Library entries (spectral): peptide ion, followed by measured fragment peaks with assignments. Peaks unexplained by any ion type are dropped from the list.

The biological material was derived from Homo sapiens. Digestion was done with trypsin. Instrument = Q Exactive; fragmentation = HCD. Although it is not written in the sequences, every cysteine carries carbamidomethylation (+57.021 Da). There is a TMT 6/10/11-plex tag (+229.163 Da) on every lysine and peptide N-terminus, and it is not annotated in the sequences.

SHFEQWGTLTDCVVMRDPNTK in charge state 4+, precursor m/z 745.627
120.081	46	imm. F
159.092	47	imm. W
230.170	70	intact tag
301.168	19	b3^2+
317.202	20	b1
365.690	44	b4^2+
376.276	38	y1
426.266	16	a2
429.719	56	b5^2+
454.261	100	b2
480.282	27	y6^2+
536.790	46	y7-H2O^2+
551.269	26	b7^2+
573.333	17	a3
595.332	19	y8^2+
601.330	27	b3
644.866	12	y9^2+
688.420	69	y4
724.882	43	y10^2+
730.373	63	b4
782.395	24	y11^2+
832.919	43	y12^2+
833.415	63	y12^2+ isotope
858.431	45	b5
889.459	16	y13^2+
968.496	31	y15^2+
How sure: 99%

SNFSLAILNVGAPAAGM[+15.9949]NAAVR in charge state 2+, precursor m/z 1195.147
175.119	20	y1
230.170	35	intact tag
240.134	3	int(APA)
289.207	8	a1
317.202	15	b1
345.224	5	y3
403.250	9	a2
416.261	5	y4
431.244	28	b2
513.276	4	y5-NH3
530.303	5	y5
550.319	22	a3
578.313	26	b3
637.352	12	a4
647.333	7	b4-H2O
665.345	59	b4
670.363	7	y7-CH4SO
741.399	5	y8-CH4SO
750.434	25	a5
760.417	11	b5-H2O
778.430	60	b5
821.473	9	a6
849.466	100	b6
909.489	28	y10-CH4SO
962.550	49	b7
973.487	4	y10
980.524	8	y11-CH4SO
1037.548	31	y12-CH4SO
1075.633	21	b8
1101.546	5	y12
1136.617	15	y13-CH4SO
1161.681	2	a9
1163.145	33	precursor-CH4SO^2+
1163.646	54	precursor-CH4SO^2+ isotope
1189.676	19	b9
1250.659	29	y14-CH4SO
1288.747	11	b10
1345.766	8	b11
1363.742	34	y15-CH4SO
1416.803	8	b12
1476.824	19	y16-CH4SO
1547.862	21	y17-CH4SO
1660.950	9	y18-CH4SO
1747.972	10	y19-CH4SO
1895.056	2	y20-CH4SO
How sure: 99%